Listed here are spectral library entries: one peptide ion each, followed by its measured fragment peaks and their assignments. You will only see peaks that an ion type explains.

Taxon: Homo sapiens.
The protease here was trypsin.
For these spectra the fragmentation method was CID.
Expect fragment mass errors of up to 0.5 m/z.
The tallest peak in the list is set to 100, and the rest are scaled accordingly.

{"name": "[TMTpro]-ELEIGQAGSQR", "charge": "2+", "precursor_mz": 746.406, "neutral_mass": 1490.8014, "mzs": [390.32, 406.19, 430.22, 434.25, 435.24, 447.21, 501.27, 518.22, 547.36, 548.20, 646.33, 648.33, 676.39, 685.32, 686.31, 703.34, 737.84, 761.46, 771.41, 789.43, 790.34, 816.43, 846.47, 927.37, 945.49, 974.58, 1040.48, 1045.64, 1046.71, 1058.58, 1059.58, 1102.59, 1189.70, 1299.69, 1317.70, 1318.50], "intensities": [3, 8, 4, 62, 4, 14, 7, 18, 28, 5, 7, 7, 100, 4, 9, 47, 54, 9, 4, 48, 5, 86, 16, 4, 42, 28, 3, 32, 4, 100, 18, 15, 6, 8, 17, 4], "assignment": ["y3", "a1", "y4-NH3", "b1", "b1 M+1", "y4", "y5-NH3", "y5", "b2", "b2 M+1", "y6", "a3", "b3", "y7-H2O", "y7-NH3", "y7", "precursor-H2O++", "a4", "b4-H2O", "b4", "b4 M+1", "y8", "b5", "y9-H2O", "y9", "b6", "y10-H2O", "b7", "b7 M+1", "y10", "y10 M+1", "b8", "b9", "b10-H2O", "b10", "b10 M+1"]}
Estimated confidence: very high, 99%